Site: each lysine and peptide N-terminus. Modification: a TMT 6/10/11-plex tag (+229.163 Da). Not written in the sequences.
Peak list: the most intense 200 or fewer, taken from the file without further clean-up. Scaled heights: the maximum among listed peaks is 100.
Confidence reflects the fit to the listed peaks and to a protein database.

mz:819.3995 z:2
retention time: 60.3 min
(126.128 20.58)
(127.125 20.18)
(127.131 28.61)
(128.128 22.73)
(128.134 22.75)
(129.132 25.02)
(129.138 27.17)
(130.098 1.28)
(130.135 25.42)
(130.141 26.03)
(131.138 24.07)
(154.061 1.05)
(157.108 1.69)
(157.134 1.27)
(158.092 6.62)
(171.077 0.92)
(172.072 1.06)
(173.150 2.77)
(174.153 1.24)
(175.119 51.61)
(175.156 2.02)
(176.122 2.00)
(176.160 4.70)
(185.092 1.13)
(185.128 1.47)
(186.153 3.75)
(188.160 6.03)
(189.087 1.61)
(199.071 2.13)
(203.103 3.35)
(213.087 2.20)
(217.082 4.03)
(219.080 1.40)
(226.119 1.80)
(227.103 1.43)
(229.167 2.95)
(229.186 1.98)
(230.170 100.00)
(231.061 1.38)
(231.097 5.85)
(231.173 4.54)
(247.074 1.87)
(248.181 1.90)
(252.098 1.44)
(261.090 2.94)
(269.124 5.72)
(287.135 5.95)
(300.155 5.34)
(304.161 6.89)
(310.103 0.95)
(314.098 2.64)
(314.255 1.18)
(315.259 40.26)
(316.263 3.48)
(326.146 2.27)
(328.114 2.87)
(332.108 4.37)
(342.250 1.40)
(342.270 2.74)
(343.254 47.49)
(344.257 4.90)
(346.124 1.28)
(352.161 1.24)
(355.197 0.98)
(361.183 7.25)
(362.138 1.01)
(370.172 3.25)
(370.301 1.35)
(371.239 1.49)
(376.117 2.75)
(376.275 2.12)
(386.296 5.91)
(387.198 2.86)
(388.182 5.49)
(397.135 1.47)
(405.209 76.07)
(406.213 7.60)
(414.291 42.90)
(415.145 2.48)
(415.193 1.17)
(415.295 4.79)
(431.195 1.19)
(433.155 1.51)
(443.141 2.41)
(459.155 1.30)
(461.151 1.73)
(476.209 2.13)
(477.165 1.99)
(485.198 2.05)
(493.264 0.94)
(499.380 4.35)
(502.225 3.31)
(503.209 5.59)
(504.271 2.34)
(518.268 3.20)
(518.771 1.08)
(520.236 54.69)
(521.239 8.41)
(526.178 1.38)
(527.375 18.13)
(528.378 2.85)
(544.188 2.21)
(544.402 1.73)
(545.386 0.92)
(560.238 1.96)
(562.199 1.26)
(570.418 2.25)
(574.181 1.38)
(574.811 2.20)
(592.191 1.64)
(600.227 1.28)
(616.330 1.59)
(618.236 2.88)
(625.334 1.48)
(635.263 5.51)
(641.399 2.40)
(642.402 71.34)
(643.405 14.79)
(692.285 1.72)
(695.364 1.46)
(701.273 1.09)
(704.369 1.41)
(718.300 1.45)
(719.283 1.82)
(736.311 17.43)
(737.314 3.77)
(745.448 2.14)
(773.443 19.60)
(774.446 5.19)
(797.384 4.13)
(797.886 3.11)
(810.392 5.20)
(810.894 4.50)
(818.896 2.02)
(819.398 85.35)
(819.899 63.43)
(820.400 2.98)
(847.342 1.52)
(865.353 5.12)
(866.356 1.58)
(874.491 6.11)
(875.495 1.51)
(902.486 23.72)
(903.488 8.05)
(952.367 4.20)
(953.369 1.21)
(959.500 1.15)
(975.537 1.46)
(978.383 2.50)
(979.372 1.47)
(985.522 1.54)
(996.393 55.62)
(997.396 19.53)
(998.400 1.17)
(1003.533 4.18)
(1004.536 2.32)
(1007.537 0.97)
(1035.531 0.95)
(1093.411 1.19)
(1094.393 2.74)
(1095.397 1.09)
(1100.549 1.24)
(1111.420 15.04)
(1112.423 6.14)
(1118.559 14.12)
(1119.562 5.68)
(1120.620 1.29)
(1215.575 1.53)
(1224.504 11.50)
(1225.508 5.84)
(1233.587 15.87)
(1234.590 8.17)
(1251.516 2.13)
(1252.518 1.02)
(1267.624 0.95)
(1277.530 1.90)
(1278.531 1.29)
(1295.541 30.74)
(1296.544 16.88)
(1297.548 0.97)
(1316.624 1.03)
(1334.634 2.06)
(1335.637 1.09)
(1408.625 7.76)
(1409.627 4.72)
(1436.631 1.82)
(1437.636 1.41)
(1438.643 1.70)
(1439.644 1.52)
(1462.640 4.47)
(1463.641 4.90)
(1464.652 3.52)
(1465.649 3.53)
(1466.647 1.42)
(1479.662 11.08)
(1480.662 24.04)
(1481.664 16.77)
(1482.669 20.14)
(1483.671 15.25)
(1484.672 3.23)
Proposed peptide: IALDMETDDTER
Posterior probability: 99%
Formula: C64[13C]4H113N16[15N]O27S; Calculated monoisotopic mass: 1636.7817 Da; Precursor mass error: +1.7 ppm; Bond coverage: 11 of 11; Measured neutral mass: 1636.784 Da
Peak annotations:
175.119,y1
304.161,y2
405.209,y3
520.236,y4
635.263,y5
736.311,y6
865.353,y7
996.393,y8
1111.420,y9
1224.504,y10
1295.541,y11
343.254,b1
414.291,b2
527.375,b3
642.402,b4
773.443,b5
902.486,b6
1003.533,b7
1118.559,b8
1233.587,b9
1334.634,b10
157.108,y1-H2O
158.092,y1-NH3
287.135,y2-NH3
387.198,y3-H2O
388.182,y3-NH3
502.225,y4-H2O
503.209,y4-NH3
618.236,y5-NH3
718.300,y6-H2O
719.283,y6-NH3
847.342,y7-H2O
978.383,y8-H2O
979.372,y8-NH3
1093.411,y9-H2O
1094.393,y9-NH3
1277.530,y11-H2O
985.522,b7-H2O
1100.549,b8-H2O
1215.575,b9-H2O
1316.624,b10-H2O
315.259,a1
386.296,a2
499.380,a3
745.448,a5
874.491,a6
975.537,a7
810.392,p-H2O^2+
819.398,p^2+
157.134,int(AL-CO)
185.128,int(AL)
189.087,int(TD-CO)
199.071,int(TD-H2O)
203.103,int(ET-CO)
213.087,int(ET-H2O)
217.082,int(TD)
219.080,int(DM-CO)
231.061,int(DD)
231.097,int(ET)
247.074,int(DM)
261.090,int(ME)
300.155,int(ALD)
314.098,int(TDD-H2O)
328.114,int(ETD-H2O)
332.108,int(TDD)
346.124,int(ETD)
362.138,int(MET)
376.117,int(DME)
431.195,int(ALDM)
433.155,int(TDDT)
461.151,int(ETDD)
477.165,int(DMET)
230.170,intact tag
126.128,reporter
127.125,reporter
127.131,reporter
128.128,reporter
128.134,reporter
129.132,reporter
129.138,reporter
130.135,reporter
130.141,reporter
131.138,reporter
176.122,y1 M+1
231.173,intact tag M+1
316.263,a1 M+1
344.257,b1 M+1
406.213,y3 M+1
415.295,b2 M+1
521.239,y4 M+1
528.378,b3 M+1
643.405,b4 M+1
737.314,y6 M+1
774.446,b5 M+1
810.894,p-H2O^2+ M+1
819.899,p^2+ M+1
820.400,p^2+ M+2
866.356,y7 M+1
875.495,a6 M+1
903.488,b6 M+1
997.396,y8 M+1
998.400,y8 M+2
1004.536,b7 M+1
1095.397,y9-NH3 M+1
1112.423,y9 M+1
1119.562,b8 M+1
1225.508,y10 M+1
1234.590,b9 M+1
1278.531,y11-H2O M+1
1296.544,y11 M+1
1297.548,y11 M+2
1335.637,b10 M+1

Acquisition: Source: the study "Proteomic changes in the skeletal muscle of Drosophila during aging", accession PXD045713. Organism of origin: Drosophila melanogaster. Sample details: run type: fraction series; strain: w1118; material: thorax (skeletal muscle), male; mixed conditions: age 1 week and 8 weeks; fraction: 7. Enzyme: trypsin. The instrument was Orbitrap Fusion, and the fragmentation method was HCD.